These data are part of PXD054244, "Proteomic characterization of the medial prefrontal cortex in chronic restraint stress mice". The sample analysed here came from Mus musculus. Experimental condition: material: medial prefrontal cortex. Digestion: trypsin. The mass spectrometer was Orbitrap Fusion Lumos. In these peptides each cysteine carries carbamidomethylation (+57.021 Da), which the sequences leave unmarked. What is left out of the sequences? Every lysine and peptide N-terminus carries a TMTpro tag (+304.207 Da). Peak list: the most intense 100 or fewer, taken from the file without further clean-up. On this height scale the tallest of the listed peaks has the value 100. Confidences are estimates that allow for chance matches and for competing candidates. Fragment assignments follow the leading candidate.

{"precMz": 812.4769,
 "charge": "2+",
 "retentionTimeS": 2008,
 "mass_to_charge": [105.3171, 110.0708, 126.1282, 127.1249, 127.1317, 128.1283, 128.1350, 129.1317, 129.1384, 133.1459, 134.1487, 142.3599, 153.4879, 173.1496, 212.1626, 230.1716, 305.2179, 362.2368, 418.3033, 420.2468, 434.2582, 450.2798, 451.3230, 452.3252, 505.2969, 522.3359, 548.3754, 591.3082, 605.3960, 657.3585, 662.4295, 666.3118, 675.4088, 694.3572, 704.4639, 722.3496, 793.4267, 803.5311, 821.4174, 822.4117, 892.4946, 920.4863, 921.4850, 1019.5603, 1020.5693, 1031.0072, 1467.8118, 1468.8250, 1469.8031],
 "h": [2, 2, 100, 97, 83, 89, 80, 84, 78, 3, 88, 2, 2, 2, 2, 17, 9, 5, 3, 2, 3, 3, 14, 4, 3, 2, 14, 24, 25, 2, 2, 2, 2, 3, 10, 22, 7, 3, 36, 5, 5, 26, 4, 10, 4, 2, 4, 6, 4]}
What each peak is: 126.1282 = tag reporter; 127.1249 = tag reporter; 127.1317 = tag reporter; 128.1283 = tag reporter; 128.1350 = tag reporter; 129.1317 = tag reporter; 129.1384 = tag reporter; 133.1459 = tag reporter; 134.1487 = tag reporter; 305.2179 = tag ion; 362.2368 = b1; 451.3230 = y1; 452.3252 = y1 iso1; 548.3754 = y2; 591.3082 = b4; 605.3960 = y3; 694.3572 = a5; 704.4639 = y4; 722.3496 = b5; 793.4267 = a6; 803.5311 = y5; 821.4174 = b6; 892.4946 = a7; 920.4863 = b7; 921.4850 = b7 iso1; 1019.5603 = b8; 1020.5693 = b8 iso1
Proposed peptides:
#1 GGGDMVVVGPK (prob. 0.99)
Modifications: only the fixed ones
Elemental formula: C59[13C]14H124N14[15N]4O20S
Calculated monoisotopic mass: 1622.9311 Da
Matched intensity: 92%
Cleavages seen: 8 of 10
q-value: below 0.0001
Species: Mus musculus
Residues whose order the peaks leave open: G2-D4